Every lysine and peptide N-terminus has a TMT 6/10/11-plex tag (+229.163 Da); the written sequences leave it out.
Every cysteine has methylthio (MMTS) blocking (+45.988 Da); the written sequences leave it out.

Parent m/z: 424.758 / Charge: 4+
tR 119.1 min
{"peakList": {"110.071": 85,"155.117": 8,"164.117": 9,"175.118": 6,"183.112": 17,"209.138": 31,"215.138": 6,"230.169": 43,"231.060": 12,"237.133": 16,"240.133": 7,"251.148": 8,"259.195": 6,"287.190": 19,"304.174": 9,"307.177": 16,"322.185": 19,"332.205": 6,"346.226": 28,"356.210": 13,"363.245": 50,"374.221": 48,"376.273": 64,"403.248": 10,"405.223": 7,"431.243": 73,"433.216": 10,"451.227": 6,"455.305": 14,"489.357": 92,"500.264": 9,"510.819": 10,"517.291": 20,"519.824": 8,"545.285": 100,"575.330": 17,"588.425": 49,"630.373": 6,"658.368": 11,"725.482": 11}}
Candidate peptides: {"GSGNLEAIHVIK": 0.99}
Molecular formula: C70[13C]8H132N18[15N]2O21; Calculated mass: 1695.0085 Da; Bond coverage: 10 of 11; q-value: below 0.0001; Measured neutral mass: 1695.003 Da; Residues the ladder does not order: A7-I8
Fragment matches: 545.285 = b4, 489.357 = y2, 110.071 = H immonium, 431.243 = b3, 376.273 = y1, 363.245 = y4++, 588.425 = y3, 374.221 = b2, 230.169 = whole tag, 209.138 = HV-CO internal, 346.226 = a2, 517.291 = a4, 287.190 = b1, 322.185 = AIH internal, 237.133 = HV internal, 455.305 = y6++, 356.210 = b2-H2O, 658.368 = b5, 725.482 = y4, 403.248 = a3, 510.819 = y7-H2O++, 519.824 = y7++, 251.148 = IH internal, 451.227 = EAIH internal, 259.195 = a1, 630.373 = a5

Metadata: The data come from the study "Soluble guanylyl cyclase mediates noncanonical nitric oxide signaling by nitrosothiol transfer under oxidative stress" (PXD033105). Species in the dataset: Mus musculus and Rattus norvegicus. The peptides result from digestion with trypsin. Note that the instrument was Q Exactive HF.